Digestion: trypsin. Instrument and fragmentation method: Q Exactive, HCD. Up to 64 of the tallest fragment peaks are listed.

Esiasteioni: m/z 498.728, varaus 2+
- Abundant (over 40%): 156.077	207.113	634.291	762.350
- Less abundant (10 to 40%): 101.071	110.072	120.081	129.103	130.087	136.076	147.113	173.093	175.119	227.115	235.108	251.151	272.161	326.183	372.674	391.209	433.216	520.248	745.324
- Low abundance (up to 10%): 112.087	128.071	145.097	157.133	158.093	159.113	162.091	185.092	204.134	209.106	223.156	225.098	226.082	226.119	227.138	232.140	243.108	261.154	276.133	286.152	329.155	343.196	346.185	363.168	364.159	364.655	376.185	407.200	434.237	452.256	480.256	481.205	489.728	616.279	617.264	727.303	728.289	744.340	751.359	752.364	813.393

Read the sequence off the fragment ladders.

The precursor ion (m/z 498.728, charge 2+) has a neutral mass of 995.441 Da.

Here is the y series, read from the C-terminus and starting from water plus a proton (19.018):
y1 175.119: +156.101 = R
y2 232.140: +57.021 = G
y3 346.185: +114.045 = N
y4 433.216: +87.031 = S
y5 520.248: +87.032 = S
y6 634.291: +114.043 = N
y7 762.350: +128.059 = Q
Step from the last y ion to MH+: 234.10 = a gap that may be A + Y, or F + S, or H + P (this step gives no order)

From the N-terminus, the b series, with one proton (1.007) as its origin:
b2 235.108: +234.101 = a gap that may be A + Y, or F + S, or H + P (this step gives no order)
b3 363.168: +128.060 = Q

Sequence with mass gaps: (234.101 Da)QNSSNGR.

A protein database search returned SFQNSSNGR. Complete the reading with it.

234.101: SF, 234.100 by calculation
Peptide mass: 995.442 Da (calculated).

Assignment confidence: firm
Fragment matches: y(1) at 175.119, y(2) at 232.140, y(3) at 346.185, y(4) at 433.216, y(5) at 520.248, y(6) at 634.291, y(7) at 762.350, b(2) at 235.108, b(3) at 363.168, y(1)-NH3 at 158.093, y(3)-NH3 at 329.155, y(6)-H2O at 616.279, y(6)-NH3 at 617.264, y(7)-H2O at 744.340, y(7)-NH3 at 745.324, y(7)-H2O 2+ at 372.674, a(2) at 207.113, p-H2O 2+ at 489.728, internal QN at 243.108, internal FQ at 276.133, immonium Q at 101.071, immonium R-NH3 at 112.087, immonium F at 120.081